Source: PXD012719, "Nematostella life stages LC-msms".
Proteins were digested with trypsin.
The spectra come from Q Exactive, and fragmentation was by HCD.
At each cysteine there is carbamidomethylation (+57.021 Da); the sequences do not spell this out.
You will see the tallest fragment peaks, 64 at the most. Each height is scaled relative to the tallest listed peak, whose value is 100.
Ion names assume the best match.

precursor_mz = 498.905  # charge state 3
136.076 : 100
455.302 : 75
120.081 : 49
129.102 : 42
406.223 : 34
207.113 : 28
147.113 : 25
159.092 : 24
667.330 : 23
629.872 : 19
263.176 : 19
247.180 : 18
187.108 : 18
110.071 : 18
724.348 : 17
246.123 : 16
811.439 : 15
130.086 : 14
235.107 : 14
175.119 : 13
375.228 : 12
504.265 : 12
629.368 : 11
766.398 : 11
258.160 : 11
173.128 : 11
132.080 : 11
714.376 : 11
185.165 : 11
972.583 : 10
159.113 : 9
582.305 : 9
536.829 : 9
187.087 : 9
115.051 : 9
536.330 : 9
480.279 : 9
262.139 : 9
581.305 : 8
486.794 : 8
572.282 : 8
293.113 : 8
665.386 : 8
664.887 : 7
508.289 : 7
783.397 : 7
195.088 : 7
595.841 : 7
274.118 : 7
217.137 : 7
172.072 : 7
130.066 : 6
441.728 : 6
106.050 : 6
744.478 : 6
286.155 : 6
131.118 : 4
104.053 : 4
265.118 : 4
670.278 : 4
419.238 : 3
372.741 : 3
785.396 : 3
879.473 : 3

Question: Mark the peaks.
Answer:
110.071 → imm H
120.081 → imm F
129.102 → y(1)-H2O
130.086 → y(1)-NH3
136.076 → imm Y
147.113 → y(1)
262.139 → y(2)
375.228 → y(3)
504.265 → y(4)
582.305 → y(9)++
667.330 → y(5)
766.398 → y(6)
879.473 → y(7)

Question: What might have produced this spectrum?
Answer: NCGHFLVYELDK
Confidence: very high, 99%
Alternative assignments: none

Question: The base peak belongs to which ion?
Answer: What appears at m/z 136.076 is imm Y, namely the immonium ion of tyrosine.

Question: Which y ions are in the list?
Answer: y1, y2, y3, y4, y5, y6, y7 and y9.

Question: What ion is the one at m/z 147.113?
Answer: m/z 147.113 is assigned as y(1), that is, the last residue (K), charge 1+.

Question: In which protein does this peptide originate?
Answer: UMOD/GP2/OIT3-like D8C domain-containing protein (NEMVEDRAFT_v1g242253, A7S1S9), residues 541 to 552.